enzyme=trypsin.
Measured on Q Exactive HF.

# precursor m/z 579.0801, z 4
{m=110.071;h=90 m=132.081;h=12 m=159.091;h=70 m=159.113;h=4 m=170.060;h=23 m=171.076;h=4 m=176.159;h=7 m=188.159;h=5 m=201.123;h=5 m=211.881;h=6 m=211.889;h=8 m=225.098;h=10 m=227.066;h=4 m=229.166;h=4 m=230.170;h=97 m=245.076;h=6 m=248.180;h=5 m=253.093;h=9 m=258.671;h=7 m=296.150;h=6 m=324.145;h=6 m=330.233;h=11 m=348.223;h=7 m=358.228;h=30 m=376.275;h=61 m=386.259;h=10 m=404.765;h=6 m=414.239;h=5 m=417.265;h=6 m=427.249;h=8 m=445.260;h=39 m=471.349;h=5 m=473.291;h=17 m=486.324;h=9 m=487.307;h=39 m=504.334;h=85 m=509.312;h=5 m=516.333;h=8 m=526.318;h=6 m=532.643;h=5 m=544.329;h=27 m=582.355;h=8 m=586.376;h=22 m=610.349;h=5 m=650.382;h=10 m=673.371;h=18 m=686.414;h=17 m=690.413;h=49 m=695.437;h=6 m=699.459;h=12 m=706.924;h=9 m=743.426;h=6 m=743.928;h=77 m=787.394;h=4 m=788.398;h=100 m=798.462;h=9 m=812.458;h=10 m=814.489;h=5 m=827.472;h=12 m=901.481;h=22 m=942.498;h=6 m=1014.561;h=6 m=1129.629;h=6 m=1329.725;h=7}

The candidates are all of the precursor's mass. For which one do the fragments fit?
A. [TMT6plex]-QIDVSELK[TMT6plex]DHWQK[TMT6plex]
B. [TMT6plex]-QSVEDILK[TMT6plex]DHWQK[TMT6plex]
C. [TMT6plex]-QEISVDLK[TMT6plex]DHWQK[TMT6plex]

Candidate B. How many b and y ions does each candidate match? 14 for A, 19 for B and 14 for C.

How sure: confident
Fragment annotation: 376.275 -> y1 | 504.334 -> y2 | 690.413 -> y3 | 827.472 -> y4 | 414.239 -> y4^2 | 942.498 -> y5 | 650.382 -> y6^2 | 706.924 -> y7^2 | 509.312 -> y8^3 | 358.228 -> b1 | 445.260 -> b2 | 544.329 -> b3 | 673.371 -> b4 | 788.398 -> b5 | 901.481 -> b6 | 1014.561 -> b7 | 686.414 -> b8^2 | 743.928 -> b9^2 | 812.458 -> b10^2 | 486.324 -> y2-H2O | 487.307 -> y2-NH3 | 427.249 -> b2-H2O | 526.318 -> b3-H2O | 330.233 -> a1 | 417.265 -> a2 | 516.333 -> a3 | 225.098 -> internal-DH-CO | 227.066 -> internal-ED-H2O | 245.076 -> internal-ED | 253.093 -> internal-DH | 296.150 -> internal-HW-CO | 324.145 -> internal-HW | 471.349 -> internal-LK[TMT6plex] | 473.291 -> internal-K[TMT6plex]D | 586.376 -> internal-LK[TMT6plex]D | 610.349 -> internal-K[TMT6plex]DH | 699.459 -> internal-DILK[TMT6plex] | 110.071 -> H immonium | 159.091 -> W immonium | 230.170 -> tag ion